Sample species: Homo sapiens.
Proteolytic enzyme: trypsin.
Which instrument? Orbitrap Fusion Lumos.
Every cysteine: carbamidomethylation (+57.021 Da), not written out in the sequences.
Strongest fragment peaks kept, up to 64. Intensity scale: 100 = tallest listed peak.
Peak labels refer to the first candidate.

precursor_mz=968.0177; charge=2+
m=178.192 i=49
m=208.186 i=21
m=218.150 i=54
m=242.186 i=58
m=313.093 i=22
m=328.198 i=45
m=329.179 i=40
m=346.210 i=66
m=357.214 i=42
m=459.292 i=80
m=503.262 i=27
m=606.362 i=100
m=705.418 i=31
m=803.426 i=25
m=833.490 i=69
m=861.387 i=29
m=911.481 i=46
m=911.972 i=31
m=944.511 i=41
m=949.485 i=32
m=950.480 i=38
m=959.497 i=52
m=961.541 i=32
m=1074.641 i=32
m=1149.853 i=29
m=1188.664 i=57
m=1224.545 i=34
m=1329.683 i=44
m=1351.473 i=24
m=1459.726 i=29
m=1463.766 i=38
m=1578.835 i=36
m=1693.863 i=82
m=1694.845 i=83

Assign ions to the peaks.
218.150: y2 +AK, 346.210: y3 +Q, 459.292: y4 +L, 606.362: y5 +F, 705.418: y6 +V, 833.490: y7 +Q, 961.541: y8 +Q, 1074.641: y9 +L, 1188.664: y10 +N, 1578.835: y13 +DFQ, 1693.863: y14 +N(+0.98), 911.481: y15^2 +K, 242.186: b2 +IK, 357.214: b3 +N(+0.98), 1329.683: b11, 328.198: y3-H2O, 329.179: y3-NH3, 944.511: y8-NH3, 1459.726: b12-NH3, 959.497: parent-NH3^2, 503.262: int. FQNL

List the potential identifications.
IKN(+0.98)DFQNLQQVFLQAK (high)